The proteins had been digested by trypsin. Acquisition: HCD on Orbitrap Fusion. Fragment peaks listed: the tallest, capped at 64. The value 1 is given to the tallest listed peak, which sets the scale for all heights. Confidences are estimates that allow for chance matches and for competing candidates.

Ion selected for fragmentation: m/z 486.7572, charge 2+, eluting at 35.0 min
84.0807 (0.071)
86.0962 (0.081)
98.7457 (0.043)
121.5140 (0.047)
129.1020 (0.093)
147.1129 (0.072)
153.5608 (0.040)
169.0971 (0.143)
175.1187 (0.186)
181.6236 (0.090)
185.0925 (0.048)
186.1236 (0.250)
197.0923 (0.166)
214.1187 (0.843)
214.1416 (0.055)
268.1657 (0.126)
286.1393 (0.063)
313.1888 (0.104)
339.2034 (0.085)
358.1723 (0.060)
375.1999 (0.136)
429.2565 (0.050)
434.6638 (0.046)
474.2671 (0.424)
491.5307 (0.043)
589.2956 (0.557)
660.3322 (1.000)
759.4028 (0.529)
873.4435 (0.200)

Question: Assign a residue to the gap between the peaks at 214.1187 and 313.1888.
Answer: Observed difference: 99.0701. Matching residue: valine (V). Residue mass: 99.0684.

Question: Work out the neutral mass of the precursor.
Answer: Neutral mass = 2 × (m/z − 1.00728) = 971.500 Da.

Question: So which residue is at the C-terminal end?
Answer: Arginine, written R.

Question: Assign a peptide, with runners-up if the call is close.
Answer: VNVADVAER
ID confidence: very strong

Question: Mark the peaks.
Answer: 175.1187 (y1), 186.1236 (a2), 197.0923 (b2-NH3), 214.1187 (b2), 286.1393 (int. VAD), 313.1888 (b3), 358.1723 (y3-NH3), 375.1999 (y3), 474.2671 (y4), 589.2956 (y5), 660.3322 (y6), 759.4028 (y7), 873.4435 (y8)

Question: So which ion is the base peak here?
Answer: At m/z 660.3322 the ion is y6, which denotes the last 6 residues (ADVAER), charge 1+.